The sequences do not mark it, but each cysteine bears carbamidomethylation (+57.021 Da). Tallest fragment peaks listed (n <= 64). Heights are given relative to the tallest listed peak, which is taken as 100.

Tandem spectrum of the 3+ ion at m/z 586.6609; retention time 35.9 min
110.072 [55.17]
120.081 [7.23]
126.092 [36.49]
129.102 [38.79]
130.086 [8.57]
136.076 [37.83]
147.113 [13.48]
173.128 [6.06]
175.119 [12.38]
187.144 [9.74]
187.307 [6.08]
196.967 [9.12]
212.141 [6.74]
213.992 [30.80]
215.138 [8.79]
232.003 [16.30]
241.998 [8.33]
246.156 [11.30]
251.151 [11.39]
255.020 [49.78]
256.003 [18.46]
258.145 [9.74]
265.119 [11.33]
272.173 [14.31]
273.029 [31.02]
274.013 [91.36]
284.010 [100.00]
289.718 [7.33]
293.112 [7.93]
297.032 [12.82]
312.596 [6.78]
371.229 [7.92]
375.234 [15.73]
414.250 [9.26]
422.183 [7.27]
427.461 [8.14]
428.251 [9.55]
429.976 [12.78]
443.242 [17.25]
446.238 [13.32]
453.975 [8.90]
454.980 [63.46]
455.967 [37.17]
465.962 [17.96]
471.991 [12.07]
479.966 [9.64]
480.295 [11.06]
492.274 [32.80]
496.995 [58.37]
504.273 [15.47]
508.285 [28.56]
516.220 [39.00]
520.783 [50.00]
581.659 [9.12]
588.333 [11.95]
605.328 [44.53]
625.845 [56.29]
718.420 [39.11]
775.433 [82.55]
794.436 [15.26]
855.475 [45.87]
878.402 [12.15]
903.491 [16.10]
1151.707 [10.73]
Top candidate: [Acetyl]-KSLHPIHQGITELSR
Certainty: 99%
Modifications: acetylation on the N-terminus
Chemical formula: C77H128N24O23
Share of listed intensity explained: 37%
Backbone bonds with an ion: 12 of 14
Source protein: Kinetochore-associated protein DSN1 homolog (DSN1, Q9H410)
Taxon: Homo sapiens
Observed mass: 1756.961 Da
Assigned peaks:
immonium H: 110.072
y_1: 175.119
b_2: 258.145
b_3: 371.229
y_3: 375.234
b_7^2: 428.251
y_8-18^2: 443.242
a_4: 480.295
b_8^2: 492.274
y_4: 504.273
b_4: 508.285
b_9^2: 520.783
y_5: 605.328
y_11^2: 625.845
b_6: 718.420
y_7: 775.433
y_14^2: 794.436
b_7: 855.475
y_8: 903.491

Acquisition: Species: Homo sapiens. Enzymatic digestion was performed using trypsin. Fragmentation method: HCD.